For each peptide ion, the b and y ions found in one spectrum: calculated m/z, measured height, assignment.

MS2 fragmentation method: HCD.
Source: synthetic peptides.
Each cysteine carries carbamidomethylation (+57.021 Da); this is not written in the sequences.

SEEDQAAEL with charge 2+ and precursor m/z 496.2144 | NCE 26
(132.102 100) y1
(217.082 20) b2
(261.145 19) y2
(332.182 6) y3
(346.124 10) b3
(403.219 3) y4
(461.151 9) b4
(589.210 24) b5
(660.247 53) b6
(731.284 39) b7
(775.347 3) y7
(860.327 27) b8

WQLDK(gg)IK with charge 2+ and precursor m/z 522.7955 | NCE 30
(147.113 9) y1
(260.197 6) y2
(315.145 28) b2
(428.229 2) b3
(502.335 10) y3
(617.362 22) y4
(730.446 100) y5
(858.504 28) y6
(898.478 2) b6

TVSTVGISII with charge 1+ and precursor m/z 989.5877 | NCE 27
(201.123 49) b2
(245.186 11) y2
(288.155 18) b3
(332.218 11) y3
(389.203 29) b4
(488.271 60) b5
(502.324 22) y5
(545.293 100) b6
(601.392 24) y6
(658.377 82) b7
(702.440 11) y7
(745.409 40) b8
(789.472 11) y8
(858.493 11) b9